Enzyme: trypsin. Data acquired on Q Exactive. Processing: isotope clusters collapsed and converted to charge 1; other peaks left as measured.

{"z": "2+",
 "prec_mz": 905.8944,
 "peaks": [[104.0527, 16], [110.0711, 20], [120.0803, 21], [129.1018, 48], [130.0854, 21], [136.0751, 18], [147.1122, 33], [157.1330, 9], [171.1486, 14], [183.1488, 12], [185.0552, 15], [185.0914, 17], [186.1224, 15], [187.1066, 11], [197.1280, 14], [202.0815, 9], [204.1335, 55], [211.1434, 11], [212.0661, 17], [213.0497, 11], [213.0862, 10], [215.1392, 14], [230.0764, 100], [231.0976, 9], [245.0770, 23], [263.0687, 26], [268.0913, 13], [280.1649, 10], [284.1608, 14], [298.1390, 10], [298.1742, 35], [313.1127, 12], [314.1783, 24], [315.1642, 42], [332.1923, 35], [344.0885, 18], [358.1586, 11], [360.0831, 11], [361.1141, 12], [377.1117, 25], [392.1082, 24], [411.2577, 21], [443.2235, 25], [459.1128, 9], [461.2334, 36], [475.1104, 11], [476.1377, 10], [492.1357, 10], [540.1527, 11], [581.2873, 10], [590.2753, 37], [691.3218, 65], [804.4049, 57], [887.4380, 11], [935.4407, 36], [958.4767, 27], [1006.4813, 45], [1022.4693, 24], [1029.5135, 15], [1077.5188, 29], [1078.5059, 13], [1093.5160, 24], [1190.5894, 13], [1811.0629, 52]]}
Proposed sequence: DNM[Oxidation]DELAAMLTEEQGK, 0.99
PTMs: oxidation on M3
Molecular formula: C72H119N19O31S2
Cleavages seen: 13 of 15
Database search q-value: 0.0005
Neutral mass: 1809.774 Da
Residues the ladder does not order: D1-N2, E5-L6
Matched peaks: immonium M 104.0527; y1-H2O 129.1018; y1-NH3 130.0854; y1 147.1122; y2-H2O 186.1224; y2-NH3 187.1066; LT-H2O internal 197.1280; a2 202.0815; y2 204.1335; b2-H2O 212.0661; b2-NH3 213.0497; TE-H2O internal 213.0862; LT internal 215.1392; b2 230.0764; TE internal 231.0976; DE internal 245.0770; M[Oxidation]D internal 263.0687; b3-CH4SO 313.1127; y3-H2O 314.1783; y3-NH3 315.1642; y3 332.1923; DEL internal 358.1586; b3-NH3 360.0831; b3 377.1117; M[Oxidation]DE internal 392.1082; y4-H2O 443.2235; y4 461.2334; b4-NH3 475.1104; b4 492.1357; y5 590.2753; y6 691.3218; y7 804.4049; y8 935.4407; y9 1006.4813; y10 1077.5188